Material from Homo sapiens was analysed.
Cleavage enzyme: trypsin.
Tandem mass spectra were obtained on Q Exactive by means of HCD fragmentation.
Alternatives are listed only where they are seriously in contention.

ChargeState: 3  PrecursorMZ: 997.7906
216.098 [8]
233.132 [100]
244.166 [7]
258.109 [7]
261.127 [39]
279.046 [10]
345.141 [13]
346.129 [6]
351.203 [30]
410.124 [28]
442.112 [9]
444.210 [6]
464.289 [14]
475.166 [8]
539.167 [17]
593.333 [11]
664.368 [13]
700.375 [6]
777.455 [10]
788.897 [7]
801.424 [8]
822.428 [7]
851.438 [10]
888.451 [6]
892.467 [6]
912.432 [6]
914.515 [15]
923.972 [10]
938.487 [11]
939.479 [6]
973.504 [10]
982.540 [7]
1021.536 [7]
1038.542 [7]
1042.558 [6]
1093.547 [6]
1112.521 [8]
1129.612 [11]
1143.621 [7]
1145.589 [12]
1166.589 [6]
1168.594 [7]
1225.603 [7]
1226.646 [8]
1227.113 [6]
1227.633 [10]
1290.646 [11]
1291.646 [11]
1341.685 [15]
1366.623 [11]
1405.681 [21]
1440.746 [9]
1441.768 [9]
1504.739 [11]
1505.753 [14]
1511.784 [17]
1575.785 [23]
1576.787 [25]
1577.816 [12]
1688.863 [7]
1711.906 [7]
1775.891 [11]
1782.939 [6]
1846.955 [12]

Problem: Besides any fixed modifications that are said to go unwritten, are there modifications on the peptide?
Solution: Yes, as follows: oxidation on M1, methylthio (MMTS) blocking on C3 and oxidation on M16.

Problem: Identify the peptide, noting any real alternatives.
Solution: M(+15.99)IC(+45.99)EYSQEVASIAVDM(+15.99)TQHLAEIFGK
Assignment confidence: confident

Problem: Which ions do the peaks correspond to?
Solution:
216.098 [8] internal SQ
233.132 [100] a2
244.166 [7] ?
258.109 [7] internal QE
261.127 [39] b2
279.046 [10] internal C(+45.99)E
345.141 [13] internal SQE
346.129 [6] ?
351.203 [30] y3
410.124 [28] b3
442.112 [9] internal C(+45.99)EY
444.210 [6] internal SQEV
464.289 [14] y4
475.166 [8] b4-CH4SO
539.167 [17] b4
593.333 [11] y5
664.368 [13] y6
700.375 [6] ?
777.455 [10] y7
788.897 [7] ?
801.424 [8] ?
822.428 [7] ?
851.438 [10] ?
888.451 [6] y16^2
892.467 [6] ?
912.432 [6] ?
914.515 [15] y8
923.972 [10] y17^2
938.487 [11] ?
939.479 [6] ?
973.504 [10] y18^2
982.540 [7] ?
1021.536 [7] ?
1038.542 [7] ?
1042.558 [6] y9
1093.547 [6] y20-NH3^2
1112.521 [8] ?
1129.612 [11] ?
1143.621 [7] y10
1145.589 [12] y21^2
1166.589 [6] ?
1168.594 [7] ?
1225.603 [7] ?
1226.646 [8] ?
1227.113 [6] y22^2
1227.633 [10] ?
1290.646 [11] y11
1291.646 [11] y23^2
1341.685 [15] y12-CH4SO
1366.623 [11] ?
1405.681 [21] y12
1440.746 [9] y13-CH4SO
1441.768 [9] ?
1504.739 [11] y13
1505.753 [14] y13+i
1511.784 [17] y14-CH4SO
1575.785 [23] y14
1576.787 [25] y14+i
1577.816 [12] ?
1688.863 [7] y15
1711.906 [7] y16-CH4SO
1775.891 [11] y16
1782.939 [6] y17-CH4SO
1846.955 [12] y17